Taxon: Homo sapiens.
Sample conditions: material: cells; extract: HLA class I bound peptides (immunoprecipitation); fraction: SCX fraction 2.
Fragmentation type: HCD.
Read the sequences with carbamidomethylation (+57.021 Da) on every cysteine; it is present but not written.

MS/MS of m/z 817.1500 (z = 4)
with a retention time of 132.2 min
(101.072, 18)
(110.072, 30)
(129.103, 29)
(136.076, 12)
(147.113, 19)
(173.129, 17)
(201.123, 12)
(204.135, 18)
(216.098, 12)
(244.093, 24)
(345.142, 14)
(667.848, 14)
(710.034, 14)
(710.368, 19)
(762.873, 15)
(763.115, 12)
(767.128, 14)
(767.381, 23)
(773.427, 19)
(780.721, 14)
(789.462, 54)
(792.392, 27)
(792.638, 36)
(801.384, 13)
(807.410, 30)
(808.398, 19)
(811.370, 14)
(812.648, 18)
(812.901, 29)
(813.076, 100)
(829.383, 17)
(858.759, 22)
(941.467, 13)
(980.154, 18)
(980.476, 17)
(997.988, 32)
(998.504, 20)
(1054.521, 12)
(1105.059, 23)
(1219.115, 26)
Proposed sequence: VTQDFTHPPDQSPLRPDAANRDFLSQQGK (0.90)
Modified residues: none; Chemical formula: C141H217N43O47; Calculated mass: 3264.5912 Da; Matched intensity: 68%; Backbone bonds with an ion: 10 of 28; Species: Homo sapiens; Order taken from the database: Q3-D4, F5-T6, P9-D10, Q11-D17, A18-Q27
Marked peaks:
m/z 147.11: y1
m/z 204.14: y2
m/z 667.85: y12 2+
m/z 710.03: y19 3+
m/z 780.72: y21 3+
m/z 1219.12: y22 2+
m/z 813.08: y22 3+
m/z 858.76: y23 3+
m/z 941.47: y25 3+
m/z 767.13: y27 4+
m/z 792.39: y28 4+
m/z 201.12: b2
m/z 829.38: b7
m/z 129.10: y1-H2O
m/z 811.37: b7-H2O
m/z 173.13: a2
m/z 801.38: a7
m/z 812.65: parent-H2O 4+
m/z 812.90: parent-NH3 4+
m/z 216.10: int QS
m/z 244.09: int QD
m/z 345.14: int TQD
m/z 101.07: imm. Q
m/z 110.07: imm. H
m/z 710.37: y19 3+ isotope
m/z 767.38: y27 4+ isotope
m/z 792.64: y28 4+ isotope